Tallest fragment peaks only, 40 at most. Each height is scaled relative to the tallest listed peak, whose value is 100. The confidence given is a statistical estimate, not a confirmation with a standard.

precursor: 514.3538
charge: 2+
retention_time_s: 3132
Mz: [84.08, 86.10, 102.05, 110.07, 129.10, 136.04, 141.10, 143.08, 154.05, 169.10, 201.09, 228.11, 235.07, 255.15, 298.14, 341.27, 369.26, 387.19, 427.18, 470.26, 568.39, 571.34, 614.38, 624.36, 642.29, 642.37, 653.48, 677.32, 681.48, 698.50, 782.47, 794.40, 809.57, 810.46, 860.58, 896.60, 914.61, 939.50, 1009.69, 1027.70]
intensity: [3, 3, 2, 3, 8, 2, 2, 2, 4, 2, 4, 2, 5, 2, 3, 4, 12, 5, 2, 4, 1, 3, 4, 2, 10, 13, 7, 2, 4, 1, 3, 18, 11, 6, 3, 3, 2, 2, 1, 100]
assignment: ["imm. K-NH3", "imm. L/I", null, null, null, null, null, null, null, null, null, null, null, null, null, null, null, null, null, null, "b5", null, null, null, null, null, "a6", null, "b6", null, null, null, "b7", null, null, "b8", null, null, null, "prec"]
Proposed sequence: RIKLGLKSL (prob. 0.35); alternatively RIKLGIKSL (prob. 0.35); alternatively KIGLRLKSI (prob. 0.20)
Neutral mass: 1026.693 Da

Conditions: The sample material stems from Homo sapiens. Sample details: run type: fraction series; strain: SK-N-MC expressing HLA-A*02:01; material: cells; health: Ewing sarcoma; treatment: untreated; extract: HLA class I peptides (bb7.2 immunoprecipitation); fraction: 2. The peptides were analyzed without enzymatic digestion. The instrument used was Orbitrap Fusion.